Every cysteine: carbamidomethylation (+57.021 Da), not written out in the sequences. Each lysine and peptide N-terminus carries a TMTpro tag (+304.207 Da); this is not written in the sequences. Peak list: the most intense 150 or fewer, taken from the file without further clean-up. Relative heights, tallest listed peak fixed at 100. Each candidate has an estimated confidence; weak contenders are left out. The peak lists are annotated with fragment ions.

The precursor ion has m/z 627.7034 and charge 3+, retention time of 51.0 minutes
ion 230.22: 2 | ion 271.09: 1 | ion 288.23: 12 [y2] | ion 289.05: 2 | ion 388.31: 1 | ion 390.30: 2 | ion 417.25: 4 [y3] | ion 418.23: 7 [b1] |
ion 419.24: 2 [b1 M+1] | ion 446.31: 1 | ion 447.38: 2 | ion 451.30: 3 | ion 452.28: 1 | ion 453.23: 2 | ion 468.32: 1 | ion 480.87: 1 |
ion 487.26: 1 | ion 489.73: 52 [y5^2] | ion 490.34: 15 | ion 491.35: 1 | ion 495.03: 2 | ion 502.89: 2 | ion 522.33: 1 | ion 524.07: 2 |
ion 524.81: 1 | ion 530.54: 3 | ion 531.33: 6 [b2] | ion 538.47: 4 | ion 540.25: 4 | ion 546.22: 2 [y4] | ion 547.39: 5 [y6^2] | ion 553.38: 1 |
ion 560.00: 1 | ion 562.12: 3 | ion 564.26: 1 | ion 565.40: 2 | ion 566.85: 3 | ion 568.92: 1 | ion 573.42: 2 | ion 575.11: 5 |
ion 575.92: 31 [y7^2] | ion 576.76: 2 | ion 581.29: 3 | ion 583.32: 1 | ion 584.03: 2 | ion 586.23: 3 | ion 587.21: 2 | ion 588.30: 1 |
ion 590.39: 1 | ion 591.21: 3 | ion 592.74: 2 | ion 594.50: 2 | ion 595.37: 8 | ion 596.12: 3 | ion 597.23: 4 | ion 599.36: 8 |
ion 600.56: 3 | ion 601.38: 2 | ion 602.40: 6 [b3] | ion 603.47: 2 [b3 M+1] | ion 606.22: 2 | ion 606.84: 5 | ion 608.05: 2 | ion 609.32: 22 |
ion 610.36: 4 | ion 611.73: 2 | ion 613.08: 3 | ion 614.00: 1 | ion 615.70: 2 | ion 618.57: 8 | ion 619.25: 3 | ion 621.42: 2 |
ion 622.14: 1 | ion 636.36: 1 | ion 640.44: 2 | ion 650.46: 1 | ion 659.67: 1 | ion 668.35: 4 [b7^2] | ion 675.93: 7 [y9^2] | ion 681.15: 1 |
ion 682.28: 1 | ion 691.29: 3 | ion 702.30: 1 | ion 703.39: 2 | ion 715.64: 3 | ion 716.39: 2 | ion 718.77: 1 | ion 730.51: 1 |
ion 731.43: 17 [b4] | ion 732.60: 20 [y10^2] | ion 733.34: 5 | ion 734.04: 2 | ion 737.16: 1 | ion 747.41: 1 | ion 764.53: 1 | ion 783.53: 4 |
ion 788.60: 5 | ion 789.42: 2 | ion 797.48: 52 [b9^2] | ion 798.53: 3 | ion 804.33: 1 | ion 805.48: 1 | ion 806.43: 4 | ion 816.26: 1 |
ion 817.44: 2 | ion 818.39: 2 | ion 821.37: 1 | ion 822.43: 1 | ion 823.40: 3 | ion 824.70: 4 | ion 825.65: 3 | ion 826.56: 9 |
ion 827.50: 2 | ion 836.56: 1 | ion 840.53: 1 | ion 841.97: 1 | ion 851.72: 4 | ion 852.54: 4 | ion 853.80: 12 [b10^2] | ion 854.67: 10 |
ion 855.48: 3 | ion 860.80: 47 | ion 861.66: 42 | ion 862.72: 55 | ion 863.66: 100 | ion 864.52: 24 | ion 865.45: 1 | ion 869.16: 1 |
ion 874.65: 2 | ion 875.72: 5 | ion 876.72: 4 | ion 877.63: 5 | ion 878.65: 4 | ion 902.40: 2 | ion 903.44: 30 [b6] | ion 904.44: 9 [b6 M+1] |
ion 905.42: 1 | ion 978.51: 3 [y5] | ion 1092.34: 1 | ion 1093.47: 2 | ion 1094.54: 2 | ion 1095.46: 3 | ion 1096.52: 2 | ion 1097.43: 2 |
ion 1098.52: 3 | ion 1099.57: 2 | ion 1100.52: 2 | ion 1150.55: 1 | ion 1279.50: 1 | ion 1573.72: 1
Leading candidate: LIAEGN[+0.9840]KEELR - confident, 99%
PTMs: deamidation on N6
Source protein: Phosphopentomutase (PGM2, Q96G03)
Observed mass: 1880.088 Da

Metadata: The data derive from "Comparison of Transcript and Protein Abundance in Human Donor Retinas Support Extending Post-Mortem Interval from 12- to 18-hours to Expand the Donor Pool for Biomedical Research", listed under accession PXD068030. Source organism: Homo sapiens. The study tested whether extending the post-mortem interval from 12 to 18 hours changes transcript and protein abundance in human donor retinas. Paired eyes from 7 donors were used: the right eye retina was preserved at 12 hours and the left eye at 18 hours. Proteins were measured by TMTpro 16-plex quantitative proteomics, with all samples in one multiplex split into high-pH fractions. The sample was digested using trypsin. The instrument in this experiment was Orbitrap Eclipse; ions were fragmented by CID. Expect fragment mass errors of up to 0.5 m/z.